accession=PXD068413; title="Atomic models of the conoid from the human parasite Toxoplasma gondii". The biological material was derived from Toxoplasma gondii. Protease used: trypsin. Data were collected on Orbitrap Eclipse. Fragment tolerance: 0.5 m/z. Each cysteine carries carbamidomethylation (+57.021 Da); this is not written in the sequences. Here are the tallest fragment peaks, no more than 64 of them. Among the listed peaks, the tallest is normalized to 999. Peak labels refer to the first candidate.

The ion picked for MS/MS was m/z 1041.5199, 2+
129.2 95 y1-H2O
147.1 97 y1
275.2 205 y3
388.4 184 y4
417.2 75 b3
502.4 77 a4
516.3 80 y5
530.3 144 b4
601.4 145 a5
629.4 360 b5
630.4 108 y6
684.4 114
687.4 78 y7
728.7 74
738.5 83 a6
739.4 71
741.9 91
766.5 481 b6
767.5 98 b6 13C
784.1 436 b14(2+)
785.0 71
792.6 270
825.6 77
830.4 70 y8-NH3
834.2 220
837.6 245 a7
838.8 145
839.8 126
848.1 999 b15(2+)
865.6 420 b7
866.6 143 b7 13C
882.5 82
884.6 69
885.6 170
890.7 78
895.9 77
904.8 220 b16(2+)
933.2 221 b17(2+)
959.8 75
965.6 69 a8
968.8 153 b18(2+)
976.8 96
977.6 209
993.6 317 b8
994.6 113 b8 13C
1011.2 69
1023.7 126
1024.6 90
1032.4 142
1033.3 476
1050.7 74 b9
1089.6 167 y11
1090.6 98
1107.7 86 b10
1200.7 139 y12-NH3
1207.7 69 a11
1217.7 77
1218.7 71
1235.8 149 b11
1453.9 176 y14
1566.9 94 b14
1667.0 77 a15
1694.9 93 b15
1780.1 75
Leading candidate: MREIVHVQGGQCGNQIGAK
Chance of being right: 0.99
Theoretical neutral mass: 2081.0259 Da
Precursor mass error: -0.3 ppm
Cleavages seen: 16 of 18
Source protein: Tubulin beta chain (P10878)
Location: 1-19
Species: Toxoplasma gondii
Order taken from the database: M1-E3